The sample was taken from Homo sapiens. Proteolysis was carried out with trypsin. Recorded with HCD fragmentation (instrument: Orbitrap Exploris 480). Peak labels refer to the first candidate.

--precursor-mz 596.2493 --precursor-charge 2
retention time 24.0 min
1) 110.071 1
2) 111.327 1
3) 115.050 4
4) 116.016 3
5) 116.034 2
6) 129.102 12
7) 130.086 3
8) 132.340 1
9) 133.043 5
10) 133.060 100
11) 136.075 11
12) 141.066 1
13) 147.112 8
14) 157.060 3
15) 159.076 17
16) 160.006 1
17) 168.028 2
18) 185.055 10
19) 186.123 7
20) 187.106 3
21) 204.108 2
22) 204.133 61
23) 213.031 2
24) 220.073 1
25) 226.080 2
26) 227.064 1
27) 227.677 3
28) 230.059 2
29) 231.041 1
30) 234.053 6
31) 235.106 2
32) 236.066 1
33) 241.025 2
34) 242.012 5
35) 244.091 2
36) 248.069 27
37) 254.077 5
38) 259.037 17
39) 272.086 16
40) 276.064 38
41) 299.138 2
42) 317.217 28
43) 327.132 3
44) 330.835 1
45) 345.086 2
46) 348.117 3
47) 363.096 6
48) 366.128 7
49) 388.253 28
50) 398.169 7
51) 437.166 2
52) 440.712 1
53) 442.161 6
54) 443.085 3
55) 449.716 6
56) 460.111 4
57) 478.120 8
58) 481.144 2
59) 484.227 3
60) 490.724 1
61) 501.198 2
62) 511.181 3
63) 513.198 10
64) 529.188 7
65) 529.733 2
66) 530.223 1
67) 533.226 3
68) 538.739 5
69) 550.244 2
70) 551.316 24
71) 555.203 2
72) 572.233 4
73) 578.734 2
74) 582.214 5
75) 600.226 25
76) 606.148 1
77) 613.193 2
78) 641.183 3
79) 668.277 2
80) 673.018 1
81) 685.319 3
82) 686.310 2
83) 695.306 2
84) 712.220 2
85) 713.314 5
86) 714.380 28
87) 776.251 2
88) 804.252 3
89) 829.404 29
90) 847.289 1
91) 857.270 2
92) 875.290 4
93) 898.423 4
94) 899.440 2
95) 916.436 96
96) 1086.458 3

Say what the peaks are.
{"y1-H2O": 129.102, "y1-NH3": 130.086, "imm. C(cam)": 133.043, "imm. Y": 136.075, "y1": 147.112, "y2-H2O": 186.123, "y2-NH3": 187.106, "y2": 204.133, "int(YA)": 235.106, "a2": 248.069, "b2": 276.064, "int(YY-CO)": 299.138, "y3": 317.217, "int(YY)": 327.132, "b3-H2O": 345.086, "int(SDY-H2O)": 348.117, "b3": 363.096, "int(SDY)": 366.128, "y4": 388.253, "int(YYA)": 398.169, "int(DYY)": 442.161, "y8-H2O²⁺": 449.716, "b4-H2O": 460.111, "b4": 478.120, "int(DYYA)": 513.198, "int(SDYY)": 529.188, "y9-H2O²⁺": 529.733, "y9-NH3²⁺": 530.223, "y9²⁺": 538.739, "y5": 551.316, "a5": 613.193, "b5": 641.183, "y6": 714.380, "a6": 776.251, "b6": 804.252, "y7": 829.404, "a7": 847.289, "b7-H2O": 857.270, "b7": 875.290, "y8-H2O": 898.423, "y8": 916.436}

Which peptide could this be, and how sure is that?
DC[+57.0215]SDYYAIGK
Assignment confidence: 99%
Other possibilities: none

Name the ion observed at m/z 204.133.
The ion y2 accounts for m/z 204.133: the last 2 residues (GK), charge 1+.